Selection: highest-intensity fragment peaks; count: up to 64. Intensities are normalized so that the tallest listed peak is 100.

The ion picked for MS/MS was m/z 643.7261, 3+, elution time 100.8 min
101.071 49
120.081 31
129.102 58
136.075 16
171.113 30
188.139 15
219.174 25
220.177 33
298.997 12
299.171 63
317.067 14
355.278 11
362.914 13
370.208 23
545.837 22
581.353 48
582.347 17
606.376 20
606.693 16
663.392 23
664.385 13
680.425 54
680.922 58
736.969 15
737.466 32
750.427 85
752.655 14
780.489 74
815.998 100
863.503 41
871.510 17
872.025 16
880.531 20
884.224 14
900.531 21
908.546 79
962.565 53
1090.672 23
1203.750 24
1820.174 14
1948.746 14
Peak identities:
101.071	immonium Q
120.081	immonium F
171.113	b2+
299.171	b3+
370.208	b4+
545.837	y10++
606.376	y5+
663.392	y6+
680.425	y13++
680.922	y13++ M+1
736.969	y14++
750.427	y7+
780.489	y15++
815.998	y16++
863.503	y8+
871.510	y17-NH3++
908.546	y18++
962.565	y9+
1090.672	y10+
1203.750	y11+
Call: LGQASLGVIKVISGFVKGR (prob. 0.99)
Mods: none | Calculated monoisotopic mass: 1928.1571 Da | Intensity explained: 67% | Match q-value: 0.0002 | Observed mass: 1928.156 Da

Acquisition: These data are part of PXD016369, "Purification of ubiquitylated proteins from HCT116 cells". The sample was prepared from Homo sapiens. Urea lysis with bortezomib; ubiquitylated proteins captured with biotinylated TR-TUBE and streptavidin beads, trypsin digestion, K-ε-GG antibody enrichment of di-Gly peptides, SDB/GC desalting; label-free LC-MS/MS on Q Exactive. Recorded for this sample: strain: HCT116; material: cells; health: colon carcinoma; treatment: untreated; dose: 0 M; time: 0 min; extract: di-Gly peptide enrichment of TUBE-captured ubiquitylated proteins. The digestion used trypsin. Instrument = Q Exactive.